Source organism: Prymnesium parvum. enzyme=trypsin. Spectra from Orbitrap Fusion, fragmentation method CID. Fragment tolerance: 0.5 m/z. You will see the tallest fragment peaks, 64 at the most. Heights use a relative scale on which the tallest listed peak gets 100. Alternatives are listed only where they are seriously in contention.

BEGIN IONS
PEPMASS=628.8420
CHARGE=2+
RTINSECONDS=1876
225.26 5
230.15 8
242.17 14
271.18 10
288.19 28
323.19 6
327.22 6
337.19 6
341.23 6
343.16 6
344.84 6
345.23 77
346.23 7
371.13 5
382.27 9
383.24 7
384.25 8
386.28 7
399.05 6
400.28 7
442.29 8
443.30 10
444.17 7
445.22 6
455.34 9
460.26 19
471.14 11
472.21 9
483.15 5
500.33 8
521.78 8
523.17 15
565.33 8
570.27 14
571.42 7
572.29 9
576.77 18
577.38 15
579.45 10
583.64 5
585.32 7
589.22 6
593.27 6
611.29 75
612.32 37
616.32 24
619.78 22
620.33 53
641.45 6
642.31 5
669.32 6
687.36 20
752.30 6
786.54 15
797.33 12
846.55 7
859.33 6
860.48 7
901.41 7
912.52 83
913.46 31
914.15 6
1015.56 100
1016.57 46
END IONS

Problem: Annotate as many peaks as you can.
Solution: y(3) (345.23); y(4) (460.26); y(6) (616.32); y(7) (687.36); y(8) (786.54); y(9) (901.41); y(11) (1015.56); y(12)++ (572.29); b(2) (242.17); b(5) (471.14); b(6) (570.27); b(7) (641.45); b(9) (797.33); b(10) (912.52); y(2)-H2O (230.15); y(3)-H2O (327.22); y(7)-H2O (669.32); b(2)-NH3 (225.26); a(3) (271.18); a(5) (443.30); prec-H2O++ (619.78); b(10) isotope (913.46); y(11) isotope (1016.57)

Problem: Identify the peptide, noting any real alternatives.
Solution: LKGGDVAGVDPTK
Est. probability: 99%
Lower-ranked matches: none

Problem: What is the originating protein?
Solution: HP domain-containing protein (AB1Y20_017897, A0AB34JQ23), residues 786 to 798.